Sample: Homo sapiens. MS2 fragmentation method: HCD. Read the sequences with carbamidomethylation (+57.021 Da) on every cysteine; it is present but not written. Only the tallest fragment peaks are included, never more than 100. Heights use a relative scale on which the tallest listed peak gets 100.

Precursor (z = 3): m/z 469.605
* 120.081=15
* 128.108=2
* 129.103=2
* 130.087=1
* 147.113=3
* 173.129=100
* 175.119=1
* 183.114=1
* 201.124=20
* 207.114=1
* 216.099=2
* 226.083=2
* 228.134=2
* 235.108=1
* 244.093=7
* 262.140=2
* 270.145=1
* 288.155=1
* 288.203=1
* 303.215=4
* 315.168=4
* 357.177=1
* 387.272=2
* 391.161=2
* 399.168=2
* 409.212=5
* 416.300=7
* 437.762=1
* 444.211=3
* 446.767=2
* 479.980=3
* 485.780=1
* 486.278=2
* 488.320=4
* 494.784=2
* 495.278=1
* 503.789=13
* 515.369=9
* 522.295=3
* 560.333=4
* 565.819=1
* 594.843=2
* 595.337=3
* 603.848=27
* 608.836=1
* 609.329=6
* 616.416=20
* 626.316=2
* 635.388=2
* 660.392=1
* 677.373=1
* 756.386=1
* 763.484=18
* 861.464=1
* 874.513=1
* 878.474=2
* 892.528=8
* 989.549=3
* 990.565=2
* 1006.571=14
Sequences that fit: {"SLSLNEFTVIRK": "almost certain"}
Modified residues: none; Bonds covered: 11 of 11; Source protein: Zinc finger and BTB domain-containing protein 46 (ZBTB46, Q86UZ6); Position in protein: 405-416; Precursor neutral mass: 1405.793 Da; Stretches of unproven order: none
Peak identities: 120.08 = imm. F, 129.10 = y1-H2O, 130.09 = y1-NH3, 147.11 = y1, 173.13 = a2, 183.11 = b2-H2O, 201.12 = b2, 216.10 = int NE-CO, 226.08 = int NE-H2O, 228.13 = int LN, 244.09 = int NE, 270.15 = b3-H2O, 288.16 = b3, 303.22 = y2, 315.17 = int SLN, 357.18 = int LNE, 391.16 = int NEF, 416.30 = y3, 437.76 = y7-H2O++, 444.21 = int SLNE, 446.77 = y7++, 494.78 = y8-H2O++, 495.28 = y8-NH3++, 503.79 = y8++, 515.37 = y4, 560.33 = y9++, 594.84 = y10-H2O++, 595.34 = y10-NH3++, 603.85 = y10++, 616.42 = y5, 626.32 = b6-H2O, 660.39 = y11++, 763.48 = y6, 874.51 = y7-H2O, 892.53 = y7, 989.55 = y8-NH3, 1006.57 = y8